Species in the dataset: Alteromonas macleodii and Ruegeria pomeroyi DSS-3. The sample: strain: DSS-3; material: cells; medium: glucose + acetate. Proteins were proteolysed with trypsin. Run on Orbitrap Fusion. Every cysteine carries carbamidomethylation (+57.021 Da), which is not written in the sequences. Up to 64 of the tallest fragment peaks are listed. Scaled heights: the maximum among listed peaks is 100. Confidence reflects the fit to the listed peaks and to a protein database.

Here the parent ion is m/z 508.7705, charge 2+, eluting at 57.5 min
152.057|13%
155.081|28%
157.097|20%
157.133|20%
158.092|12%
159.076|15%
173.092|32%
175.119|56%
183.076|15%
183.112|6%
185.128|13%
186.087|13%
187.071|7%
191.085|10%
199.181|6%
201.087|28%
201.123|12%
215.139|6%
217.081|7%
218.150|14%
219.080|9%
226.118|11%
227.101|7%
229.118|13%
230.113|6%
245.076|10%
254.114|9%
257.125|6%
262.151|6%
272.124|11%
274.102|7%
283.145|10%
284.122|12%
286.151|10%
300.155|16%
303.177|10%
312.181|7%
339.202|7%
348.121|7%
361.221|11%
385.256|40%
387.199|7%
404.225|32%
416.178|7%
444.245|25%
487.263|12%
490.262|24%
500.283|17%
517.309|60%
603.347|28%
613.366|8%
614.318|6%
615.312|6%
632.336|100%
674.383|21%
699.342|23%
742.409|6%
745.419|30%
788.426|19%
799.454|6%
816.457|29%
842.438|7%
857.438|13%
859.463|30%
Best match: EAALDLTQR - confident
Molecular formula: C42H73N13O16
Theoretical neutral mass: 1015.5298 Da
Precursor error: -3.3 ppm
Source protein: Transcriptional regulator, IclR family (SPO0768, Q5LVD4)
Residues the ladder does not order: E1-A2
Identified fragments: 157.133 = internal AL-28 | 158.092 = y(1)-17 | 173.092 = a(2) | 175.119 = y(1) | 183.076 = b(2)-18 | 185.128 = internal AL | 201.087 = b(2) | 201.123 = internal LD-28 | 215.139 = internal LT | 229.118 = internal LD | 230.113 = internal TQ | 254.114 = b(3)-18 | 272.124 = b(3) | 286.151 = y(2)-17 | 300.155 = internal ALD | 303.177 = y(2) | 387.199 = y(3)-17 | 404.225 = y(3) | 500.283 = y(4)-17 | 517.309 = y(4) | 615.312 = y(5)-17 | 632.336 = y(5) | 745.419 = y(6) | 816.457 = y(7)